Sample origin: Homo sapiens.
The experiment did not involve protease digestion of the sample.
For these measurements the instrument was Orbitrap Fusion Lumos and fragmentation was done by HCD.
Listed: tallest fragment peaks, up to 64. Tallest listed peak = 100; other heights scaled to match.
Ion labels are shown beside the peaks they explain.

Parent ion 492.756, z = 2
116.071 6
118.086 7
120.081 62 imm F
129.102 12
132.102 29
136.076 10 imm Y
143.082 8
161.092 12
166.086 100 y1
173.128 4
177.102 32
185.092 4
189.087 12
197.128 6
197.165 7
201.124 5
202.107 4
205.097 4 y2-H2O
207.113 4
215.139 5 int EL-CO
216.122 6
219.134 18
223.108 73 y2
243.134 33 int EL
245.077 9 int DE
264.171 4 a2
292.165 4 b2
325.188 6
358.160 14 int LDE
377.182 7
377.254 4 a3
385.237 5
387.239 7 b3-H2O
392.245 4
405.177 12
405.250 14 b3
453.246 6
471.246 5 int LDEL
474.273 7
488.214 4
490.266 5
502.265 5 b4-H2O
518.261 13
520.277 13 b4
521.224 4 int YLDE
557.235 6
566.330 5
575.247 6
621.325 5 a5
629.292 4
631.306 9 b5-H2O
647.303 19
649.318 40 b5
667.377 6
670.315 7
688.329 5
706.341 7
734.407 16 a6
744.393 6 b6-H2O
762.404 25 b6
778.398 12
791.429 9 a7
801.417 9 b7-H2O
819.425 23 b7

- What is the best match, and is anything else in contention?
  {"KYLDELGF": "very high, 99%"}

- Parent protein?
  17-beta-hydroxysteroid dehydrogenase type 2 (HSD17B2, P37059), residues 100 to 107.

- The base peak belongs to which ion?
  The peak at m/z 166.086 belongs to y1, i.e. the last residue (F), charge 1+.

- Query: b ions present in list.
  b2, b3, b4, b5, b6 and b7.